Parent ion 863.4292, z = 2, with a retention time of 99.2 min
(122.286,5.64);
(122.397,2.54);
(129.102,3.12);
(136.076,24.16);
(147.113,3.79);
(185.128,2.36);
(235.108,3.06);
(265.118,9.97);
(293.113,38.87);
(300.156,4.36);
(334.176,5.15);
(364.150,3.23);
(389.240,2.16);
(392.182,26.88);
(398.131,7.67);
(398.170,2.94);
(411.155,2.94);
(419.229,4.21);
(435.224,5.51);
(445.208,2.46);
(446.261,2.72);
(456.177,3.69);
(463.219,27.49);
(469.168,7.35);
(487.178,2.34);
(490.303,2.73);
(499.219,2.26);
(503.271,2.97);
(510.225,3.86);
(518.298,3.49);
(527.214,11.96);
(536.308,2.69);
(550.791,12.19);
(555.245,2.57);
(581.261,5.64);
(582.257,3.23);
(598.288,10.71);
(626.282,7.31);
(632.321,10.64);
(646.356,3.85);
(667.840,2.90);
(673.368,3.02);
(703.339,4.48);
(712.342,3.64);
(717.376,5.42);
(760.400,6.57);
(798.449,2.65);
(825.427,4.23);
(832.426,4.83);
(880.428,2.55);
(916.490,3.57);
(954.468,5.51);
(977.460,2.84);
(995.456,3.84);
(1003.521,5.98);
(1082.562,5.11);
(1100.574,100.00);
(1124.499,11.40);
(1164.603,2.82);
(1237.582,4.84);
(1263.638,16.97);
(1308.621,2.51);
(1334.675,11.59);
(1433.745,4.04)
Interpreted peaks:
ion	m/z
y1 +K	147.113
y3 +LE	389.240
y4 +F	536.308
y5 +H	673.368
y6 +S	760.400
y8 +GV	916.490
y9 +S	1003.521
y10 +P	1100.574
y10^2	550.791
y11 +Y	1263.638
y11^2	632.321
y12 +A	1334.675
y12^2	667.840
y13 +V	1433.745
y13^2	717.376
b2 +YE	293.113
b3 +V	392.182
b4 +A	463.219
b5 +Y	626.282
y1-18	129.102
y4-18	518.298
y10-18	1082.562
b4-18	445.208
a2	265.118
a4	435.224
a5	598.288
int. AY	235.108
int. EVA	300.156
int. VAY	334.176
imm(Y)	136.076
Leading candidate: YEVAYPSGVSHFLEK (confident, 99%)
PTMs: none | Elemental formula: C81H116N18O24 | Share of listed intensity explained: 72% | Backbone bonds with an ion: 11 of 14 | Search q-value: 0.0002 | Organism: Drosophila melanogaster | Measured neutral mass: 1724.844 Da

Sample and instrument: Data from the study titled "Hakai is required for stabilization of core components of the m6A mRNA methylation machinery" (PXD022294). Derived from Drosophila melanogaster. Conditions of this sample: strain: S2R+; material: cells; silac mix: Hakai knockdown (heavy) vs lacZ control knockdown (light), forward. Peptides were generated by digestion with trypsin. Acquired on Q Exactive Plus with HCD.